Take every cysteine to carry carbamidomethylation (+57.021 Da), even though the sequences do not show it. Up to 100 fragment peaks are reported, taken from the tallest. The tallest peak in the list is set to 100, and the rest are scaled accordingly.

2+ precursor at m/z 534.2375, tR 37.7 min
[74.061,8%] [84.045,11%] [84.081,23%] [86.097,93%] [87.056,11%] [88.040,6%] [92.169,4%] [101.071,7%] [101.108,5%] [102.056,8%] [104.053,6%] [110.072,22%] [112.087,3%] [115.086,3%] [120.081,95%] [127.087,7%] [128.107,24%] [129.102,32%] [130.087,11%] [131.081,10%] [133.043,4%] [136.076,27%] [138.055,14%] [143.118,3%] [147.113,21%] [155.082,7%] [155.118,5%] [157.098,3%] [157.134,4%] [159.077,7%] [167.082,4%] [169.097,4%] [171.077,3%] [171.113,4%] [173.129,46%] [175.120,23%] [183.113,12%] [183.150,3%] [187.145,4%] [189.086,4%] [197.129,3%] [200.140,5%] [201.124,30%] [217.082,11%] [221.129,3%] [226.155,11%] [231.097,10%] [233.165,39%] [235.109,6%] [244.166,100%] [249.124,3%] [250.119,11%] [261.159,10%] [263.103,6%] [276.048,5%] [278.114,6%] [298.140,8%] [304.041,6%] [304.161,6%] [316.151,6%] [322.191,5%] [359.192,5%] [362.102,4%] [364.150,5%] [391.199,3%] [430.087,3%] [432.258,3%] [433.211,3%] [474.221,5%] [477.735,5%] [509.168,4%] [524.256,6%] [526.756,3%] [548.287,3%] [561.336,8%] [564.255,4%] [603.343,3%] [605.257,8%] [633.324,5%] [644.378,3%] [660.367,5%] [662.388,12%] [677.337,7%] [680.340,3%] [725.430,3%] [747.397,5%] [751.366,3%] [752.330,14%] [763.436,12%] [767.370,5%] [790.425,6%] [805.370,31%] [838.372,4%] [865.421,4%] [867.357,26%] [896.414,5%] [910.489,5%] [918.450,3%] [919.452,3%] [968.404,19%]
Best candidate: VTDFMDDPK, secure
PTMs: none
Elemental formula: C46H70N10O17S
Calculated monoisotopic mass: 1066.4641 Da
Precursor mass error: -3.4 ppm
Share of listed intensity explained: 45%
Bonds covered: 8 of 8
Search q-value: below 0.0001
Residues the ladder does not order: none
Identified fragments:
- 147.113: y1 +K
- 244.166: y2 +P
- 359.192: y3 +D
- 474.221: y4 +D
- 605.257: y5 +M
- 752.330: y6 +F
- 867.357: y7 +D
- 968.404: y8 +T
- 201.124: b2 +VT
- 316.151: b3 +D
- 129.102: y1-H2O
- 130.087: y1-NH3
- 226.155: y2-H2O
- 183.113: b2-H2O
- 298.140: b3-H2O
- 173.129: a2
- 362.102: int. MDD
- 364.150: int. TDF
- 509.168: int. DFMD
- 74.061: T immonium
- 84.081: K-NH3 immonium
- 88.040: D immonium
- 101.108: K immonium
- 104.053: M immonium
- 120.081: F immonium
Likely also present: NYLLQCTR (2+, m/z 534.27): y1 175.120, b2 278.114, b3 391.199, y4 564.255, y5 677.337, y6 790.425

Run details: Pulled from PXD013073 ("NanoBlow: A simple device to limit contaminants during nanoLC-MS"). The sample was obtained from Mus musculus. Conditions of this sample: material: brain tryptic digest; dose: 100 ng peptide injected. The digest was prepared with trypsin. For these measurements the instrument was Q Exactive and fragmentation was done by HCD.